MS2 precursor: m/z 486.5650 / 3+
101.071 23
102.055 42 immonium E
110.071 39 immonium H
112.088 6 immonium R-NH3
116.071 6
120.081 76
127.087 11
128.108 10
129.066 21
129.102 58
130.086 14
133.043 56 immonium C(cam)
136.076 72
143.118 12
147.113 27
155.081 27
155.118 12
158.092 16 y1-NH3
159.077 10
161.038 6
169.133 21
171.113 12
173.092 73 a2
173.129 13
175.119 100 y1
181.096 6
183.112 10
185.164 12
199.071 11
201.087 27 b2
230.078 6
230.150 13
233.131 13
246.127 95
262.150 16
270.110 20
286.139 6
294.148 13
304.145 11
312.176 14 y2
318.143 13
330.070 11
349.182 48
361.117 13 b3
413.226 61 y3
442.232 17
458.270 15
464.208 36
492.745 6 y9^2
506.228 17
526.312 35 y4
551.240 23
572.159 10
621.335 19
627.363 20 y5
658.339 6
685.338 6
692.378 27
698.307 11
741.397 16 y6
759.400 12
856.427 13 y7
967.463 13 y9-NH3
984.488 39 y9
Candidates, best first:
  AEC(+57.02)IGADNTITHR, probability 99%
Chemical formula: C58H96N20O22S
Calculated mass: 1456.6729 Da
Bond coverage: 10 of 12
Observed mass: 1456.673 Da
Order not fixed by the main ion series: A1-E2, G5-A6

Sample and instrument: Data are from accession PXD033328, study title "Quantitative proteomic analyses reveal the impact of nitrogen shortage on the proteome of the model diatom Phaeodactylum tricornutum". Taxon: Phaeodactylum tricornutum. The proteins had been digested by trypsin. Run on Q Exactive HF, fragmented with HCD.